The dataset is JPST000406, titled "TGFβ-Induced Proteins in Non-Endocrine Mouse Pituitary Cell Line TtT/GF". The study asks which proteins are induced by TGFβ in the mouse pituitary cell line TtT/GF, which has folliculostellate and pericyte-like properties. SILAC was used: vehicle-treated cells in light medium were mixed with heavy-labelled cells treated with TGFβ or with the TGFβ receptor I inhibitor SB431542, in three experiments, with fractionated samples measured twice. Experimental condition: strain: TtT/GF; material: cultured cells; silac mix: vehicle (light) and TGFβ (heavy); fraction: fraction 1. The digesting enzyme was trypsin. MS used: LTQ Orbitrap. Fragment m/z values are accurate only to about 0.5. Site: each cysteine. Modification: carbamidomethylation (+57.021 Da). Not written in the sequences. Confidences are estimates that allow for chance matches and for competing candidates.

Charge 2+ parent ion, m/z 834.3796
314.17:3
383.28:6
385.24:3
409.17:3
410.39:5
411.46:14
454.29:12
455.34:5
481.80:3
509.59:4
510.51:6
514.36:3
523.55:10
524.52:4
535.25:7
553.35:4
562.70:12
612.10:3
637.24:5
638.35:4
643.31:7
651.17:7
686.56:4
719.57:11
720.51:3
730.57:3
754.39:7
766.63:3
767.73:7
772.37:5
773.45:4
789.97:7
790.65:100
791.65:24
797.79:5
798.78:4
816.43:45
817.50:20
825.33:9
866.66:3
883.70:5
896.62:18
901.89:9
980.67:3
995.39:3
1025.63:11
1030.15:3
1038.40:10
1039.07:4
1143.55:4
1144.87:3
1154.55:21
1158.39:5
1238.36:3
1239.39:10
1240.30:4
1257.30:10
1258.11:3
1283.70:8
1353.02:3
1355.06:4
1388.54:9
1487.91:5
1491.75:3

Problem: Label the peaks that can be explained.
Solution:
411.46	y3
510.51	y4
896.62	y7
1025.63	y8
1154.55	y9
1283.70	y10
790.65	y13^2
314.17	b3
385.24	b4
514.36	b5
643.31	b6
772.37	b7
1158.39	b10
1388.54	b12
1487.91	b13
754.39	b7-H2O
825.33	parent-H2O^2

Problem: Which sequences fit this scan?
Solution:
- SPEAEEEEEQVMVR(+6): 0.99